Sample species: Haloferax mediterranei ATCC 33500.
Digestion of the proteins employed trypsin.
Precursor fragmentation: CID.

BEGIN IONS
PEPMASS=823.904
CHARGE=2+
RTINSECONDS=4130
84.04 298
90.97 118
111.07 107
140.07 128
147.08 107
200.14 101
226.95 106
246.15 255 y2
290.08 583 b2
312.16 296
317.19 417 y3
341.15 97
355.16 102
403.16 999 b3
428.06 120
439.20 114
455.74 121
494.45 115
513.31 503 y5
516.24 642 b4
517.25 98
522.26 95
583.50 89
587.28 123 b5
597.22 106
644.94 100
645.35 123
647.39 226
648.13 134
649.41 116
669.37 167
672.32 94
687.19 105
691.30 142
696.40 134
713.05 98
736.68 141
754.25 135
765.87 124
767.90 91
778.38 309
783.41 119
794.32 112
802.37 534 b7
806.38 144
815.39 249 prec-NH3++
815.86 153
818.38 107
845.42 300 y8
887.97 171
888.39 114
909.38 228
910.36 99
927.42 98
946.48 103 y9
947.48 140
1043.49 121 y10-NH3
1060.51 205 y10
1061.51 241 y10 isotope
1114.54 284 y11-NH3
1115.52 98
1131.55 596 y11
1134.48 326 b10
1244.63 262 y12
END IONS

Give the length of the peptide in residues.
The peptide has 15 residues.

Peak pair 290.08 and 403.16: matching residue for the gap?
A gap of 113.08 fits leucine or isoleucine (L/I), residue mass 113.08.

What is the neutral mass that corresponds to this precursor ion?
1645.793 Da, where the mass equals 2 times (m/z − 1.00728).

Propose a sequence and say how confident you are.
(+27.99)-TC(+57.02)LIANTSNMPVAAR (0.85)